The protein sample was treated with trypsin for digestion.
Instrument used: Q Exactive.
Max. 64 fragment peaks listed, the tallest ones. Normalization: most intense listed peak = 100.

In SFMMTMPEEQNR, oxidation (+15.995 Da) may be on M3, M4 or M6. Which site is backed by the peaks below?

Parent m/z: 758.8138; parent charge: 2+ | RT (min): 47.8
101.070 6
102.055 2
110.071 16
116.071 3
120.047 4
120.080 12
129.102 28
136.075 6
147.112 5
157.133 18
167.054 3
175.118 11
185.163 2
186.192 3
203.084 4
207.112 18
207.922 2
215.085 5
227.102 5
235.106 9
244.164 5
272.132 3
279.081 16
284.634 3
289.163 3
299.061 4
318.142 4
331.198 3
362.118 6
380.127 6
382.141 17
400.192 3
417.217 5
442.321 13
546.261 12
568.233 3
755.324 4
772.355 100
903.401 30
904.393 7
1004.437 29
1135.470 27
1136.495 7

The residue carrying it is M3: SFM(+15.99)MTMPEEQNR. Localization to M3 is in line with b3 at 382.141 and y9 at 1135.470; localization to M4 is not. The assignment to M3 agrees with y7 at 903.401, y8 at 1004.437 and y9 at 1135.470, while the assignment to M6 does not.

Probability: 99%
Interpreted peaks:
y6 772.355
y7 903.401
y8 1004.437
y9 1135.470
a2 207.112
b3 382.141
int. M(+15.99)M 279.081
Imm-F 120.080
y4 546.261
y1 175.118
b2 235.106
int. M(+15.99)MT 380.127
Imm-Q 101.070
int. M(+15.99)MT-H2O 362.118
y3 417.217
int. PE 227.102
b3-CH4SO 318.142
y6-NH3 755.324
y2-NH3 272.132
y3-NH3 400.192
y2 289.163
Imm-E 102.055